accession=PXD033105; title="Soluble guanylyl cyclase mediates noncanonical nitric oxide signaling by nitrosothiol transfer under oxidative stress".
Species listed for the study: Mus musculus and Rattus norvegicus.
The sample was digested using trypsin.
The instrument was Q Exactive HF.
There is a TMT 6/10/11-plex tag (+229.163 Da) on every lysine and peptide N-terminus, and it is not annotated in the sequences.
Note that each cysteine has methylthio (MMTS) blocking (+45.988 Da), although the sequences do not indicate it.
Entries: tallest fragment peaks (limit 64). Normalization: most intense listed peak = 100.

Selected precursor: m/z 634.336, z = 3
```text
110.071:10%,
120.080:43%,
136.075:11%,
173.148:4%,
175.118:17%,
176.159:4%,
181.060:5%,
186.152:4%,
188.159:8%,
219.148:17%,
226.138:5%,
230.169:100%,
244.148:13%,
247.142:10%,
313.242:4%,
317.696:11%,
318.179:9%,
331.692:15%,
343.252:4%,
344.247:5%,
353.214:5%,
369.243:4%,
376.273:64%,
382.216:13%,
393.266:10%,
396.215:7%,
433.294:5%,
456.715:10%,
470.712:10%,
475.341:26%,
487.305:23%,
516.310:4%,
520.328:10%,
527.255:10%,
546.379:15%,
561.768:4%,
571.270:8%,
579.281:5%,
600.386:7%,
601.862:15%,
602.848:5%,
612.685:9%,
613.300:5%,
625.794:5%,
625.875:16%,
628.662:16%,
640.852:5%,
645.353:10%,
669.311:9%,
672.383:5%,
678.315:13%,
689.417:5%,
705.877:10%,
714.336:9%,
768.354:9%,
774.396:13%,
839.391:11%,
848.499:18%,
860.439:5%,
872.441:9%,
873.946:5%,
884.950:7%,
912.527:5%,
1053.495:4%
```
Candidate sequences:
#1 RFEECISQSAVK (0.99)
PTMs: only the fixed ones; Matched intensity: 51%; Bonds covered: 7 of 11; Protein match: Mitofusin-2 (Mfn2, Q8R500); Location: 344-355; Species: Rattus norvegicus; Residues the ladder does not order: R1-E3, S7-S9
Peak assignments: 120.080 = F immonium, 230.169 = cleaved tag, 331.692 = b3^2+, 376.273 = y1, 396.215 = b4^2+, 470.712 = b5^2+, 475.341 = y2, 516.310 = b2-NH3, 527.255 = b6^2+, 546.379 = y3, 561.768 = b7-H2O^2+, 625.794 = b8-H2O^2+, 628.662 = precursor-NH3^3+, 645.353 = b3-NH3, 669.311 = b9-H2O^2+, 678.315 = b9^2+, 774.396 = b4-NH3, 848.499 = y6, 1053.495 = b6